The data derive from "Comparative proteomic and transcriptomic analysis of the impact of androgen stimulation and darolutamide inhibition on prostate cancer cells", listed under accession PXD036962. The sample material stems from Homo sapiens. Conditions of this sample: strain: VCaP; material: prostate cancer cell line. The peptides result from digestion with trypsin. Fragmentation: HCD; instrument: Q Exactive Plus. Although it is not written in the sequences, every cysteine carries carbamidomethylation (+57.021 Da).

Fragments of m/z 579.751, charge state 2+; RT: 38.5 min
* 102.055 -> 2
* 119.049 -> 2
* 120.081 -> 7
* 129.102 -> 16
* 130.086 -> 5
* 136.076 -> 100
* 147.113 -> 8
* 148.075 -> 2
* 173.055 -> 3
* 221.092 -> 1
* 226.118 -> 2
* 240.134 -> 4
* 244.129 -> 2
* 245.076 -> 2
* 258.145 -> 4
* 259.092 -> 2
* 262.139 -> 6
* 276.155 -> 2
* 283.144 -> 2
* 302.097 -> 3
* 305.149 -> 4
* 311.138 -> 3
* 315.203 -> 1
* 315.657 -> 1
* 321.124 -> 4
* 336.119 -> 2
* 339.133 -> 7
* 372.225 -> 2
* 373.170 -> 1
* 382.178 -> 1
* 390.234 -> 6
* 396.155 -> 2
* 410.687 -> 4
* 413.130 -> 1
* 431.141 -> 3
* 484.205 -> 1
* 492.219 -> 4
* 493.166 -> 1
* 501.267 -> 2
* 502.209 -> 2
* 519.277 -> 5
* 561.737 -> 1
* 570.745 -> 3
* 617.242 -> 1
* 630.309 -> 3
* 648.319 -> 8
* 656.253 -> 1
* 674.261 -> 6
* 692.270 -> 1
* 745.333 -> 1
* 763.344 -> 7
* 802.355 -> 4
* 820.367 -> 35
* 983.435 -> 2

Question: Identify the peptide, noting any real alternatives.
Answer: (fo)-FYGDEEKDK
How sure: 85%

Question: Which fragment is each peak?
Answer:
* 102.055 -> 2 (E immonium)
* 119.049 -> 2 (?)
* 120.081 -> 7 (F immonium)
* 129.102 -> 16 (y1-H2O)
* 130.086 -> 5 (y1-NH3)
* 136.076 -> 100 (Y immonium)
* 147.113 -> 8 (y1)
* 148.075 -> 2 (a1)
* 173.055 -> 3 (internal GD)
* 221.092 -> 1 (internal YG)
* 226.118 -> 2 (?)
* 240.134 -> 4 (internal EK-H2O)
* 244.129 -> 2 (y2-H2O)
* 245.076 -> 2 (internal DE)
* 258.145 -> 4 (internal EK)
* 259.092 -> 2 (internal EE)
* 262.139 -> 6 (y2)
* 276.155 -> 2 (?)
* 283.144 -> 2 (?)
* 302.097 -> 3 (internal GDE)
* 305.149 -> 4 (?)
* 311.138 -> 3 (a2)
* 315.203 -> 1 (?)
* 315.657 -> 1 (y5-H2O^2+)
* 321.124 -> 4 (b2-H2O)
* 336.119 -> 2 (internal YGD)
* 339.133 -> 7 (b2)
* 372.225 -> 2 (y3-H2O)
* 373.170 -> 1 (y6-H2O^2+)
* 382.178 -> 1 (y6^2+)
* 390.234 -> 6 (y3)
* 396.155 -> 2 (b3)
* 410.687 -> 4 (y7^2+)
* 413.130 -> 1 (?)
* 431.141 -> 3 (internal GDEE)
* 484.205 -> 1 (?)
* 492.219 -> 4 (y8^2+)
* 493.166 -> 1 (b4-H2O)
* 501.267 -> 2 (y4-H2O)
* 502.209 -> 2 (?)
* 519.277 -> 5 (y4)
* 561.737 -> 1 (?)
* 570.745 -> 3 (precursor-H2O^2+)
* 617.242 -> 1 (?)
* 630.309 -> 3 (y5-H2O)
* 648.319 -> 8 (y5)
* 656.253 -> 1 (?)
* 674.261 -> 6 (?)
* 692.270 -> 1 (?)
* 745.333 -> 1 (y6-H2O)
* 763.344 -> 7 (y6)
* 802.355 -> 4 (y7-H2O)
* 820.367 -> 35 (y7)
* 983.435 -> 2 (y8)

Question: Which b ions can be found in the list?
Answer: b2 and b3.

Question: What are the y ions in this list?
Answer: y1, y2, y3, y4, y5, y6, y7 and y8.

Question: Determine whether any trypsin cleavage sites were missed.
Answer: Missed after K7; count 1.

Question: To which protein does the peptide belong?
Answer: Calreticulin (CALR, P27797), residues 56 to 64.